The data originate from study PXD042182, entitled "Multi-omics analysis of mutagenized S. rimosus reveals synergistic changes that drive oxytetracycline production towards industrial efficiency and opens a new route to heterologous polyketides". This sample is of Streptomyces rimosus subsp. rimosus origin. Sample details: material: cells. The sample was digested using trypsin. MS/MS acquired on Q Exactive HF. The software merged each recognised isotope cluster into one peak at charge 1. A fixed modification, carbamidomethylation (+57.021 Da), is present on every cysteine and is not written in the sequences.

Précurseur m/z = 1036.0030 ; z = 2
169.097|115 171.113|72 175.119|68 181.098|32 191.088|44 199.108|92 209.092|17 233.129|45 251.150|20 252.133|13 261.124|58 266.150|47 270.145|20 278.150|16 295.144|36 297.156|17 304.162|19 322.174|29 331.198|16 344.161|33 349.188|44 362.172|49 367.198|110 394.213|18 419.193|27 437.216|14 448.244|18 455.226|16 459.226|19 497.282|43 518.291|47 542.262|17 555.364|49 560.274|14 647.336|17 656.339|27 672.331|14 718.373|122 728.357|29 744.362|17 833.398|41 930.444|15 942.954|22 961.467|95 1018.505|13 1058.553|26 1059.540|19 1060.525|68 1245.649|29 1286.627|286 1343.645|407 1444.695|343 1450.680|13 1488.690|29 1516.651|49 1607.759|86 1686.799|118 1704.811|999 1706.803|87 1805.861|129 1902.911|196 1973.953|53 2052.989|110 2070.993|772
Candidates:
* PAPTPYTGPEVQDAETIER (confident)
Precursor error: +0.4 ppm
Protein match: Methionine aminopeptidase (map2, A0ABY3ZA35)
Taxon: Streptomyces rimosus
Precursor neutral mass: 2069.991 Da
Ion assignments:
169.10,b2
171.11,int PT-CO
175.12,y1
181.10,int PT-H2O
199.11,int PT
233.13,int PY-CO
252.13,int APT-H2O
261.12,int PY
266.15,b3
270.15,int APT
304.16,y2
344.16,int TPY-H2O
349.19,b4-H2O
362.17,int TPY
367.20,b4
419.19,int PYTG
459.23,int PTPY
518.29,y4
560.27,int PTPYT
647.34,y5
672.33,y12^2+
718.37,y6
728.36,b7
833.40,y7
942.95,y17-H2O^2+
961.47,y8
1060.53,y9
1286.63,y11
1343.65,y12
1444.70,y13
1607.76,y14
1686.80,y15-H2O
1704.81,y15
1805.86,y16
1902.91,y17
1973.95,y18
2070.99,p